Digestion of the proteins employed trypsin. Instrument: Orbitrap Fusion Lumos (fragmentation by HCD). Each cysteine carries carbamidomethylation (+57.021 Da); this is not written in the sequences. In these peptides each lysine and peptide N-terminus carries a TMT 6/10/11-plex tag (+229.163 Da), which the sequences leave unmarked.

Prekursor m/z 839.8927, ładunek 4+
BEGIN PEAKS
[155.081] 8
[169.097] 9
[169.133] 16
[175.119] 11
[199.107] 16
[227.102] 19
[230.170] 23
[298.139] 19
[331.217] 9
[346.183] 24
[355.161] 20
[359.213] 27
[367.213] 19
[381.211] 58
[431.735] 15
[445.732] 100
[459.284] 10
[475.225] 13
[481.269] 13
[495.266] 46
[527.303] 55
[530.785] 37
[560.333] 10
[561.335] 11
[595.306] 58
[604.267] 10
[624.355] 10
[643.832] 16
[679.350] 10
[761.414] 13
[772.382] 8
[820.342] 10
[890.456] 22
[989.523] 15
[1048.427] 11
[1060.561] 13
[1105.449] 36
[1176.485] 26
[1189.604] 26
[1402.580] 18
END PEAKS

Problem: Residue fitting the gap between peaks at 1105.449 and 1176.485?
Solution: The match is alanine (A): gap 71.036, residue mass 71.037.

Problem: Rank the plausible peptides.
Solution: EPAPHEVAEPAEGPVQSPEAGGGNSEEEGGGR
Conf.: very high

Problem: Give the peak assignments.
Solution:
155.081 → int. GP
169.097 → int. PA
175.119 → y1
199.107 → int. EP-CO
227.102 → int. EP
230.170 → tag ion
298.139 → int. AEP
331.217 → a1
346.183 → y4
355.161 → int. PAEG
359.213 → b1
381.211 → b5++
445.732 → b6++
475.225 → y5
495.266 → b7++
527.303 → b3
530.785 → b8++
595.306 → b9++
604.267 → y6
624.355 → b4
643.832 → b10++
679.350 → b11++
761.414 → b5
772.382 → b13++
820.342 → y8
890.456 → b6
989.523 → b7
1048.427 → y11
1060.561 → b8
1105.449 → y12
1176.485 → y13
1189.604 → b9
1402.580 → y15

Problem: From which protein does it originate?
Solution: LRR binding FLII interacting protein 1 (LRRFIP1, A0A5G2QS97), residues 754 to 785; it is shared, with other genes numbering 12.

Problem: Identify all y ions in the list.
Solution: y1, y4, y5, y6, y8, y11, y12, y13 and y15.